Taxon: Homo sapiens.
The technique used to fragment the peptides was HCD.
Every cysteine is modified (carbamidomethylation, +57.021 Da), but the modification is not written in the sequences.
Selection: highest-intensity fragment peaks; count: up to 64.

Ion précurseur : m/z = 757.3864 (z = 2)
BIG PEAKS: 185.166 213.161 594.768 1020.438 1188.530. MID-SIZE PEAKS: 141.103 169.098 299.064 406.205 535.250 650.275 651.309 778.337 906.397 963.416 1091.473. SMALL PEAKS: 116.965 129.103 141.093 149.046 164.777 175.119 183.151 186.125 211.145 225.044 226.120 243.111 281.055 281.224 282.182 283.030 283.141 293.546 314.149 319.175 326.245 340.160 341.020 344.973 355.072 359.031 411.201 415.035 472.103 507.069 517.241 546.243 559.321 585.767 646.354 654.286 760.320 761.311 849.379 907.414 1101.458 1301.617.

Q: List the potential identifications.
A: LVLPAGGGAQDESGSR (confidence 0.99)

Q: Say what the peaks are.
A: 141.10 int PA-CO | 169.10 int PA | 175.12 y1 | 183.15 int LP-CO | 185.17 a2 | 211.15 int LP | 213.16 b2 | 226.12 int PAG | 243.11 int AGGG | 282.18 int LPA | 283.14 int PAGG | 314.15 int GGAQ | 319.18 y3 | 326.25 b3 | 406.21 y4 | 411.20 int PAGGGA | 517.24 y5-H2O | 535.25 y5 | 546.24 y12++ | 585.77 y13-H2O++ | 594.77 y13++ | 650.28 y6 | 651.31 y14++ | 760.32 y7-H2O | 761.31 y7-NH3 | 778.34 y7 | 849.38 y8 | 906.40 y9 | 963.42 y10 | 1020.44 y11 | 1091.47 y12 | 1188.53 y13 | 1301.62 y14